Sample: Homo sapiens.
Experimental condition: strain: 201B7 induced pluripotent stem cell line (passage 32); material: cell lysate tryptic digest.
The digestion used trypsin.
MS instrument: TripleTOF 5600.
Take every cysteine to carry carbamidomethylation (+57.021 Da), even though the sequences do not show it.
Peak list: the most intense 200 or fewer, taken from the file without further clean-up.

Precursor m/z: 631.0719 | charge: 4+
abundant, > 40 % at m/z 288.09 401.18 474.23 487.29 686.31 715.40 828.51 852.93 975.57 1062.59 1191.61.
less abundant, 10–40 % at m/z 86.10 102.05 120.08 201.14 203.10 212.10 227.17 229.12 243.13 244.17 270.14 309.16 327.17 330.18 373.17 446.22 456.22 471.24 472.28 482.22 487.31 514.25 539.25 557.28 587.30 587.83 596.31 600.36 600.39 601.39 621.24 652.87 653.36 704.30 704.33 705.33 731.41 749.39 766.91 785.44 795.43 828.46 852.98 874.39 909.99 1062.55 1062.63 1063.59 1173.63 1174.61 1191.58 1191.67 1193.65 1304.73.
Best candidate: TEPATGFIDGDLIESFLDISRPK
Probability correct: 0.90
Lower-ranked matches: none close
Chemical formula: C113H177N27O38
Theoretical neutral mass: 2520.2748 Da
Mass error: -6.5 ppm
Taxon: Homo sapiens
Observed mass: 2520.258 Da
Fragment matches: 1062.59: y9, 715.40: y6, 686.31: b7-H2O, 828.51: y7, 975.57: y8, 852.93: y15++, 1304.73: y11, 120.08: imm F, 704.33: b7, 270.14: internal-PAT, 327.17: internal-PATG, 795.43: y14++, 600.39: y5, 1173.63: y10-H2O, 203.10: a2, 1063.59: y9 13C, 652.87: y11++, 766.91: y13++, 1174.61: y10-NH3, 102.05: imm E, 244.17: y2, 482.22: b5-H2O, 487.31: y4, 539.25: b6-H2O